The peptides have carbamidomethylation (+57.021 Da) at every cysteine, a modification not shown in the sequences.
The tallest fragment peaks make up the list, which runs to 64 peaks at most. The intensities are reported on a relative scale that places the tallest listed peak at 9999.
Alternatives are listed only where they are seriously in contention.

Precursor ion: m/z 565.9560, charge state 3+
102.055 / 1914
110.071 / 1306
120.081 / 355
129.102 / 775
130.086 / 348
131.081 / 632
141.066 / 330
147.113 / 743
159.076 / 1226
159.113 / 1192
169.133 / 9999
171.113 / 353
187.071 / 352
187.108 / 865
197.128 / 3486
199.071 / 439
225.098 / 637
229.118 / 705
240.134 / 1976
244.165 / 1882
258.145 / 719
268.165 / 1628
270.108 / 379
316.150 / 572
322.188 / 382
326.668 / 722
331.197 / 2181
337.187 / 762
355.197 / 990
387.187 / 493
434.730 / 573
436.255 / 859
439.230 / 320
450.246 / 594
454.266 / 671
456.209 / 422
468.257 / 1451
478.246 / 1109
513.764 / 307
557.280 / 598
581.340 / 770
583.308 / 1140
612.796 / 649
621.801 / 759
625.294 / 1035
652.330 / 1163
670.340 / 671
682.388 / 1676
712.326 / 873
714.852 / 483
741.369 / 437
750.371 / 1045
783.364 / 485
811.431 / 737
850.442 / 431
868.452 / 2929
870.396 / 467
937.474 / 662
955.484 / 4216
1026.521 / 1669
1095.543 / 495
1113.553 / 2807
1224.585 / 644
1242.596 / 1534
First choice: PVASVESASGETLHSPK
Conf.: almost certain
PTMs: none | Chemical formula: C72H118N20O27 | Theoretical neutral mass: 1694.8475 Da | Matched intensity: 92% | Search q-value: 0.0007 | Source protein: Alpha-2-HS-glycoprotein (Ahsg, P29699) | Position in protein: 306-322 | Termini: one end was not made by the enzyme
Annotated peaks:
102.055: Imm-E
110.071: Imm-H
129.102: y1-H2O
130.086: y1-NH3
131.081: int(AS-CO)
141.066: int(AS-H2O)
147.113: y1
159.076: int(AS)
159.113: int(SV-CO)
169.133: a2
171.113: int(VA)
187.071: int(GE)
187.108: int(SV)
197.128: b2
225.098: int(HS)
229.118: int(VE)
240.134: int(VAS-H2O)
244.165: y2
258.145: int(VAS)
268.165: b3
316.150: int(SVE)
331.197: y3
337.187: b4-H2O
355.197: b4
387.187: int(ASVE)
434.730: y8 2+
436.255: b5-H2O
439.230: int(TLHS)
450.246: y4-H2O
454.266: b5
468.257: y4
478.246: y9 2+
513.764: y10 2+
557.280: y11 2+
581.340: y5
583.308: b6
612.796: y12-H2O 2+
621.801: y12 2+
652.330: b7-H2O
670.340: b7
682.388: y6
714.852: y14 2+
750.371: y15 2+
811.431: y7
850.442: y8-H2O
868.452: y8
937.474: y9-H2O
955.484: y9
1026.521: y10
1095.543: y11-H2O
1113.553: y11
1224.585: y12-H2O
1242.596: y12

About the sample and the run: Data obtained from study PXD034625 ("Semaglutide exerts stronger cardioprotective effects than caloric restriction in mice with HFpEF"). Sample from Mus musculus. Experimental condition: material: blood plasma. Peptides were produced with trypsin as the protease. How were the ions fragmented? By HCD.